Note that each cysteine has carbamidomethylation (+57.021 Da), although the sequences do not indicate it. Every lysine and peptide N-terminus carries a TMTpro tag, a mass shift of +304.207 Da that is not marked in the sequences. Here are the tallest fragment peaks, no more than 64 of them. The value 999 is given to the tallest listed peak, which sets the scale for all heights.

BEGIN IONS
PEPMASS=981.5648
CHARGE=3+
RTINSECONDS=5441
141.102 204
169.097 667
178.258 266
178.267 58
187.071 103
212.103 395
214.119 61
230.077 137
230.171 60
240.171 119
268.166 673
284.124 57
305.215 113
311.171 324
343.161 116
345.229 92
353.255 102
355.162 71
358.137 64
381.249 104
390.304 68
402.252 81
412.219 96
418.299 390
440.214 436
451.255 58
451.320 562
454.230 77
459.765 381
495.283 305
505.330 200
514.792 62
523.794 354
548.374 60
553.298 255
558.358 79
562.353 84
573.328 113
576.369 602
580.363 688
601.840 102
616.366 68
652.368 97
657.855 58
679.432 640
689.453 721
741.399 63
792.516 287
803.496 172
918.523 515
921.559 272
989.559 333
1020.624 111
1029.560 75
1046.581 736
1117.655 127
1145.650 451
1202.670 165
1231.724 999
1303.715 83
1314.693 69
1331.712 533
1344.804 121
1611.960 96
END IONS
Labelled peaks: 451.320 [y1 +K] | 580.363 [y2 +E] | 679.432 [y3 +V] | 792.516 [y4 +I] | 921.559 [y5 +E] | 1020.624 [y6 +V] | 1231.724 [y8 +PN] | 616.366 [y8++] | 1344.804 [y9 +I] | 1611.960 [y12 +PAV] | 418.299 [b1 +I] | 505.330 [b2 +S] | 576.369 [b3 +A] | 689.453 [b4 +I] | 803.496 [b5 +N] | 918.523 [b6 +D] | 989.559 [b7 +A] | 1046.581 [b8 +G] | 1145.650 [b9 +V] | 1202.670 [b10 +G] | 1331.712 [b11 +E] | 562.353 [y2-H2O] | 558.358 [b3-H2O] | 1029.560 [b8-NH3] | 1314.693 [b11-NH3] | 390.304 [a1] | 548.374 [a3] | 1117.655 [a9] | 1303.715 [a11] | 141.102 [int. PA-CO] | 169.097 [int. PA] | 187.071 [int. DA] | 212.103 [int. PN] | 214.119 [int. NV] | 230.077 [int. ND] | 268.166 [int. PAV] | 284.124 [int. GEP] | 311.171 [int. PNV] | 343.161 [int. IND] | 355.162 [int. GEPA] | 358.137 [int. NDAG] | 381.249 [int. PAVI] | 440.214 [int. PNVE] | 553.298 [int. PNVEI] | 652.368 [int. PNVEIV] | 305.215 [intact tag]
Peptide: ISAINDAGVGEPAVIPNVEIVEK - 99%
Modified residues: only the fixed ones
Mass error: +3.5 ppm
Bond coverage: 19 of 22
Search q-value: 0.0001
Species: Mus musculus
Measured neutral mass: 2941.673 Da

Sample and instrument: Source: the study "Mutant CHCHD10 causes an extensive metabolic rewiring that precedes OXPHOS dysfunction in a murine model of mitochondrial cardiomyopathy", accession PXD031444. Origin (species): Mus musculus. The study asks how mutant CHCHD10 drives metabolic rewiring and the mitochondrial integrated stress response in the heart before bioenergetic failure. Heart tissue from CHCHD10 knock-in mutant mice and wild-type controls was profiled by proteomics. Recorded for this sample: material: heart. The digestion used trypsin. Run on Orbitrap Fusion Lumos, fragmented with HCD.